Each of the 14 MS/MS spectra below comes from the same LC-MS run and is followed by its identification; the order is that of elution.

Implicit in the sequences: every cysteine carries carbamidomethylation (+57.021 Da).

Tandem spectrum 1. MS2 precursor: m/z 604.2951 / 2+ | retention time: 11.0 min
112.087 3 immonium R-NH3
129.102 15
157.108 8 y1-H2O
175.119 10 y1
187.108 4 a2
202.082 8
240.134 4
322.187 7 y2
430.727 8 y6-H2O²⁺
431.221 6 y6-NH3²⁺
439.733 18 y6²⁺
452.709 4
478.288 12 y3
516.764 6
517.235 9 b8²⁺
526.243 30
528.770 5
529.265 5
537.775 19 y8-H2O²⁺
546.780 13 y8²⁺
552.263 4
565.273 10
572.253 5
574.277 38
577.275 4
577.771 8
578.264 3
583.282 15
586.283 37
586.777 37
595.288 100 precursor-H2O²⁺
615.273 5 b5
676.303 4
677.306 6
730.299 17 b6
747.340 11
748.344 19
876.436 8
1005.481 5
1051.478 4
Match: DVDREDRFR
Chance of being right: 99%
Next best: none close
Chemical formula: C49H78N18O18; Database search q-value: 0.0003

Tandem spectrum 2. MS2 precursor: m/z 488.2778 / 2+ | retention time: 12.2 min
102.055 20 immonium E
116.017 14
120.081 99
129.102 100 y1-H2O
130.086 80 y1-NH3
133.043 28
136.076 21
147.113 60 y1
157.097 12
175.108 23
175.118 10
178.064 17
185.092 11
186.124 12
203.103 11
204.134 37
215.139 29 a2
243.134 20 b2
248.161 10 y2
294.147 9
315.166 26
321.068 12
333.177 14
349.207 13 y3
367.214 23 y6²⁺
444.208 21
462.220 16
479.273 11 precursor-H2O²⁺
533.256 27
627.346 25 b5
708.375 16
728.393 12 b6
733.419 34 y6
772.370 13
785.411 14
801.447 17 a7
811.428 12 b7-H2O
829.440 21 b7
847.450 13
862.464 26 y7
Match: LEIRDTTK
Chance of being right: 99%
Next best: none close
Chemical formula: C41H74N12O15; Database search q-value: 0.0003

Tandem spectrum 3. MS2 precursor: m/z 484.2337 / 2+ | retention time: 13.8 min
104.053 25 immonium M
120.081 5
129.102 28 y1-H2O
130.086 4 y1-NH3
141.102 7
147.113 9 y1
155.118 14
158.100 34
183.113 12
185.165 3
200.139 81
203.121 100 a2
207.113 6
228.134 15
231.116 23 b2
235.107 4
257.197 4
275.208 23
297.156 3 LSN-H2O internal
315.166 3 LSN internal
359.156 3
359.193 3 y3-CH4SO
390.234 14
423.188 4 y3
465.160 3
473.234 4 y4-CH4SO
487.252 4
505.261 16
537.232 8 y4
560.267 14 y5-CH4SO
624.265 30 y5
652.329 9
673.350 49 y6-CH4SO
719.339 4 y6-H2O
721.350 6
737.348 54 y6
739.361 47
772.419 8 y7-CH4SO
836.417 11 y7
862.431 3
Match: MVLSNM(ox)EK
Chance of being right: 99%
Next best: none close
Chemical formula: C39H70N10O14S2; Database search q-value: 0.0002

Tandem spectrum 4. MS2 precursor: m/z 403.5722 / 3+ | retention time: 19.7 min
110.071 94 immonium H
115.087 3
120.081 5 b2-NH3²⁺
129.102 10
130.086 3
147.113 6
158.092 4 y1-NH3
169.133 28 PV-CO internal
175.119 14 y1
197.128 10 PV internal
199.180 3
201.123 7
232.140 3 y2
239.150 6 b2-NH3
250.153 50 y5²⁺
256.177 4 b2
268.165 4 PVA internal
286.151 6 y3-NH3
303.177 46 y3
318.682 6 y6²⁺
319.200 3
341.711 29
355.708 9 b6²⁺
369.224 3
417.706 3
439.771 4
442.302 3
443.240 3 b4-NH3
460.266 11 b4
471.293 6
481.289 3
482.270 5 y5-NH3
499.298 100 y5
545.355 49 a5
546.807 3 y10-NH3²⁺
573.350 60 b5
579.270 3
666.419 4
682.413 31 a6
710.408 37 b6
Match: VRFGIHPVAGR
Chance of being right: 99%
Next best: none close
Chemical formula: C55H89N19O12; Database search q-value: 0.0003

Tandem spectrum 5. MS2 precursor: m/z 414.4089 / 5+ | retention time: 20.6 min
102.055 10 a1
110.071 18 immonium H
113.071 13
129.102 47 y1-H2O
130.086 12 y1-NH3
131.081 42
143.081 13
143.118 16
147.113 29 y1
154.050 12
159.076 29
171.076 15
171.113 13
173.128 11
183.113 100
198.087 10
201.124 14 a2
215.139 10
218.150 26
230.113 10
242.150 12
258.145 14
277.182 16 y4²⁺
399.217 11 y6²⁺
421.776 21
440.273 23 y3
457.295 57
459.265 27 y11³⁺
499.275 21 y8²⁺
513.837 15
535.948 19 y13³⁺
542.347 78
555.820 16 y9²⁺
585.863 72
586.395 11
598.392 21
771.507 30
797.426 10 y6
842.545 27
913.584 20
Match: EVSM(ox)DDHKLSLDELHRK
Chance of being right: 99%
Next best: none close
Chemical formula: C86H142N26O31S; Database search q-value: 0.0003

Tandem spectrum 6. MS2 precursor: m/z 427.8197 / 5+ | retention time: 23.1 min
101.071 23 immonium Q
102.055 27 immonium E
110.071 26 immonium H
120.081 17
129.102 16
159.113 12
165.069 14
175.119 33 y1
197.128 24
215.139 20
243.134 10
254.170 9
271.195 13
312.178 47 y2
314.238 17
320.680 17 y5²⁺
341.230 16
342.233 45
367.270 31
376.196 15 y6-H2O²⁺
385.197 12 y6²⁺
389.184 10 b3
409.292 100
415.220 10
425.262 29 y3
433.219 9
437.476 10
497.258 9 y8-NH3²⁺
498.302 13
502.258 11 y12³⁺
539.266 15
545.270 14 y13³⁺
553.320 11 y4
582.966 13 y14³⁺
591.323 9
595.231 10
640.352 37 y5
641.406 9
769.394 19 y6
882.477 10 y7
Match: M(ox)QILEDHNKQLESQLHR
Chance of being right: 99%
Next best: none close
Chemical formula: C89H147N29O30S; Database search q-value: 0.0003

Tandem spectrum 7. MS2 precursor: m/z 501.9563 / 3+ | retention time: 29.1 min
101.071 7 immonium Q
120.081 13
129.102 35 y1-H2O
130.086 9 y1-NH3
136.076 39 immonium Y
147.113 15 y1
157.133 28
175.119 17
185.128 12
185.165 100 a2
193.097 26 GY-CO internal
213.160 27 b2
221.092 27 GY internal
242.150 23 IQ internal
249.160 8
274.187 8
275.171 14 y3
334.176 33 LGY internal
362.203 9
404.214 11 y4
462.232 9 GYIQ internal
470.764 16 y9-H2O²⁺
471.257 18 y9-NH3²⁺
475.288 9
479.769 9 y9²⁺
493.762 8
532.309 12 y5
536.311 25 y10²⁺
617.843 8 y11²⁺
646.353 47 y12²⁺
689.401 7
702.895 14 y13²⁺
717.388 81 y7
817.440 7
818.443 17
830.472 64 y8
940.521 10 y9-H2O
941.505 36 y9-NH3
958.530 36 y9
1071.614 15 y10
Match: VLGYIQLGQKEGAK
Chance of being right: 99%
Next best: none close
Chemical formula: C68H114N18O20; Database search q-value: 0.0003

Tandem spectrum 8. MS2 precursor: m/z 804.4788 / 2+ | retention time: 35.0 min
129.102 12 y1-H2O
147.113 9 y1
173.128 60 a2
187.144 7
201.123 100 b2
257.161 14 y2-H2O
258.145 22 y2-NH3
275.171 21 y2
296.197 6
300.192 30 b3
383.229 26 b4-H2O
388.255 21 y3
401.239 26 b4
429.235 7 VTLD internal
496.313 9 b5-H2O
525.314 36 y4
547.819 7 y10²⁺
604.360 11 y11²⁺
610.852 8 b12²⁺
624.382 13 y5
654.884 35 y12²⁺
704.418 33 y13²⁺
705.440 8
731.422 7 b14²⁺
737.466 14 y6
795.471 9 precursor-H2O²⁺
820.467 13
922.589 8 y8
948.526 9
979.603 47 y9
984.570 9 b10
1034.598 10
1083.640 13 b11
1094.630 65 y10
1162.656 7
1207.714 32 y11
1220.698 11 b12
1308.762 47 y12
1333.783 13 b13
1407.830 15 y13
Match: SIVTLDGGKLVHLQK
Chance of being right: 99%
Next best: none close
Chemical formula: C72H126N20O21; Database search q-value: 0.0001

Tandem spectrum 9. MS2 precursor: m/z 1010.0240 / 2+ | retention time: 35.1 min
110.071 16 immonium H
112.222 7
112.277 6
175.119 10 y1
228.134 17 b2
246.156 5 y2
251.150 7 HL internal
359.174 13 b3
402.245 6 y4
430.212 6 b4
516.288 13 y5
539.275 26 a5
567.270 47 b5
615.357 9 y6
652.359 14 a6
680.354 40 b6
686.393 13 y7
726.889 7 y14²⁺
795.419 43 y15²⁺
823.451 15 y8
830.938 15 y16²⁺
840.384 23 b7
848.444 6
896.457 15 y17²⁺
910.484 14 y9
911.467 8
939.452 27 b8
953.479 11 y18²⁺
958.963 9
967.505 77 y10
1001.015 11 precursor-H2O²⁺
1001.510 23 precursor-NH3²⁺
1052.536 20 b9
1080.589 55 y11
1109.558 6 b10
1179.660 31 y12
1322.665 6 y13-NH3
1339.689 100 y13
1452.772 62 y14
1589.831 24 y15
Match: INMAHLCVIGSHAVNGVAR
Chance of being right: 99%
Next best: none close
Chemical formula: C85H143N29O24S2; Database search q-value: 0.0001

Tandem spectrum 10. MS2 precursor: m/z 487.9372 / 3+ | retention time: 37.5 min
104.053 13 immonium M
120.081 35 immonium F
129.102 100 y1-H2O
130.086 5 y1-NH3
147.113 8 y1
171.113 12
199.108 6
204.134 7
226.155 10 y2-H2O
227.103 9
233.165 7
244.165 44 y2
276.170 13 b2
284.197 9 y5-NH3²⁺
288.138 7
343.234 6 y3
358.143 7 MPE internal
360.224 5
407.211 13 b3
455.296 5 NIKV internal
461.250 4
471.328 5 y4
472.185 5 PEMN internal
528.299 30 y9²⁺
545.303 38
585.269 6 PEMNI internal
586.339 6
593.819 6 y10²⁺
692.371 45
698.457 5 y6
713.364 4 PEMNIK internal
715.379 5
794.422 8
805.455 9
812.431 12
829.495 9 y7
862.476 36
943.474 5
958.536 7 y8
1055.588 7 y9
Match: FKMPEMNIKVPK
Chance of being right: 99%
Next best: none close
Chemical formula: C67H112N16O16S2; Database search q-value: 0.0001

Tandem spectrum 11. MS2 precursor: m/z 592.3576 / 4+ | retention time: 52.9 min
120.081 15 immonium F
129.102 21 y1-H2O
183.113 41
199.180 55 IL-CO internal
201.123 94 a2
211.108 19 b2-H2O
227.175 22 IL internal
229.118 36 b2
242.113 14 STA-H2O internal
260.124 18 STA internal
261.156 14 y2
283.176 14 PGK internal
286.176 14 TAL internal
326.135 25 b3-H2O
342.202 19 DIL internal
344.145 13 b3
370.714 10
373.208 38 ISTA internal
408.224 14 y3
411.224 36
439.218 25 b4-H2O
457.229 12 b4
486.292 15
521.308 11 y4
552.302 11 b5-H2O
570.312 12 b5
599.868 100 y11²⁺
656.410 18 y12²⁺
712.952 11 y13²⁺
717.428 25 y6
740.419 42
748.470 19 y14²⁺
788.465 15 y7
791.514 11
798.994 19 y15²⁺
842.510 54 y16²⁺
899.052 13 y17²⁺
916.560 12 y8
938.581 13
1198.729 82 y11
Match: EVDILISTALIPGKKAPVLFNK
Chance of being right: 99%
Next best: none close
Chemical formula: C111H188N26O30; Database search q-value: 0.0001

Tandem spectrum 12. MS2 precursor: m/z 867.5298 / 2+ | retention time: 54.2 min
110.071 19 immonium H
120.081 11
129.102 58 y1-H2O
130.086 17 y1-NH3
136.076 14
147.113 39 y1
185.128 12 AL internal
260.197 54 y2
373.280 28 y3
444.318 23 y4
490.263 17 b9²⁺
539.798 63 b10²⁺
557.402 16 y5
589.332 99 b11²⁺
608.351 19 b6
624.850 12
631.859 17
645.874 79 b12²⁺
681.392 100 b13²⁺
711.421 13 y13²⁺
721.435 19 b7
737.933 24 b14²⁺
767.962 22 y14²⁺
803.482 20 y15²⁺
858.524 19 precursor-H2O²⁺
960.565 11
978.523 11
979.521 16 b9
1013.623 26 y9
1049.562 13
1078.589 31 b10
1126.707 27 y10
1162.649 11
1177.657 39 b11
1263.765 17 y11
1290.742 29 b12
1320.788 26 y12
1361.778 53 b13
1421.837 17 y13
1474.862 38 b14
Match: KALTGHLEEVVLALLK
Chance of being right: 99%
Next best: none close
Chemical formula: C80H140N20O22; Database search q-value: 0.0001

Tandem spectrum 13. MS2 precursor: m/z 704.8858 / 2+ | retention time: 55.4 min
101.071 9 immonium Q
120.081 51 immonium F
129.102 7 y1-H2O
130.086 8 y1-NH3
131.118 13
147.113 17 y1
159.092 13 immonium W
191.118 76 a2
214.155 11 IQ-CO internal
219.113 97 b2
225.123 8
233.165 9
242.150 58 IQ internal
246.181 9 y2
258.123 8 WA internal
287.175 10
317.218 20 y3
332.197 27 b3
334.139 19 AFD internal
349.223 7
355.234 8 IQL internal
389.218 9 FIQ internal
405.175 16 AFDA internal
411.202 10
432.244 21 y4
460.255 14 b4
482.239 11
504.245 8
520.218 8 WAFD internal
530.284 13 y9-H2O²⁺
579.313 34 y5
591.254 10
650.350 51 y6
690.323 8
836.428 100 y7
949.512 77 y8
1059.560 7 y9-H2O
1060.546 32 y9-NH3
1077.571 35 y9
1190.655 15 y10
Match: AFIQLWAFDAVK
Chance of being right: 99%
Next best: none close
Chemical formula: C70H101N15O16; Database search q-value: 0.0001

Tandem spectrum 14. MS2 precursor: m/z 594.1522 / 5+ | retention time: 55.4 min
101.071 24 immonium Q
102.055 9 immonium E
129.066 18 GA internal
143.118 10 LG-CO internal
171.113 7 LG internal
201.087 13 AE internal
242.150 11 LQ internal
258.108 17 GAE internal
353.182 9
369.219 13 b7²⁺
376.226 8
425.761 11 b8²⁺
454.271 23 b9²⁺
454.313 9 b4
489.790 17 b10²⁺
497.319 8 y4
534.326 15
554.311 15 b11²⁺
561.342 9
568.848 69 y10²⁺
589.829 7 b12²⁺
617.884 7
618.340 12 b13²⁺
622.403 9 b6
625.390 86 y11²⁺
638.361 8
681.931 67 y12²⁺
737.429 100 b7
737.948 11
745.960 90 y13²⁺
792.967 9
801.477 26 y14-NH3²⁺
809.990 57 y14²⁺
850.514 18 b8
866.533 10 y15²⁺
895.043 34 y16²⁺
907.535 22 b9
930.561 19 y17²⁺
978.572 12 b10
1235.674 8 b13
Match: VVRVPADLGAEAGLQQLLGALRELPRPK
Chance of being right: 99%
Next best: none close
Chemical formula: C132H228N40O37; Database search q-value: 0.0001

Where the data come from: The sample was obtained from Homo sapiens. The sample: material: right atrium biopsy; clinical group: mitral valve regurgitation; fraction: 6. Peptides were produced with trypsin as the protease. Fragment spectra were generated by HCD and measured on Q Exactive.